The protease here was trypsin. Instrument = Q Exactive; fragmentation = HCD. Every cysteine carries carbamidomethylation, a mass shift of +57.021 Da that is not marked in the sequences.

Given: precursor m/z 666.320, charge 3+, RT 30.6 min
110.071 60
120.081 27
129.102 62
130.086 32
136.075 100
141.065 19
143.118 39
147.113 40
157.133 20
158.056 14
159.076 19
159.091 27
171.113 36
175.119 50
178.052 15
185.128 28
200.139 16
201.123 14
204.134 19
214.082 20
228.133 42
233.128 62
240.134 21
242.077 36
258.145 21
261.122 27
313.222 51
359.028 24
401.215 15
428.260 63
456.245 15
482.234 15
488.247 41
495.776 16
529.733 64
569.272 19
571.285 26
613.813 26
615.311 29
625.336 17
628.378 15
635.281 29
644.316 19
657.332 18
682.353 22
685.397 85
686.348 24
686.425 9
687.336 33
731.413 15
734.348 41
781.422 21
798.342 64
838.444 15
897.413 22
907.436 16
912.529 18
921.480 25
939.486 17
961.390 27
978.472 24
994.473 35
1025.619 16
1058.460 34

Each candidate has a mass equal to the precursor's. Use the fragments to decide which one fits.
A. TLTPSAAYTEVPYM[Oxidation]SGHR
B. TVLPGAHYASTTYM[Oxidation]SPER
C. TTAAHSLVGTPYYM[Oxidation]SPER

TTAAHSLVGTPYYM[Oxidation]SPER, option C. Number of matched b and y ions: 1 for A, 6 for B and 13 for C.

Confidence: 99%
Fragment annotation:
m/z 110.071: imm. H
m/z 136.075: imm. Y
m/z 175.119: y1
m/z 240.134: int. VGT-H2O
m/z 258.145: int. VGT
m/z 401.215: y3
m/z 482.234: b5
m/z 488.247: y4
m/z 529.733: y8++
m/z 569.272: b6
m/z 571.285: y5-CH4SO
m/z 635.281: y5
m/z 682.353: b7
m/z 734.348: y6-CH4SO
m/z 781.422: b8
m/z 798.342: y6
m/z 838.444: b9
m/z 897.413: y7-CH4SO
m/z 921.480: b10-H2O
m/z 939.486: b10
m/z 1058.460: y8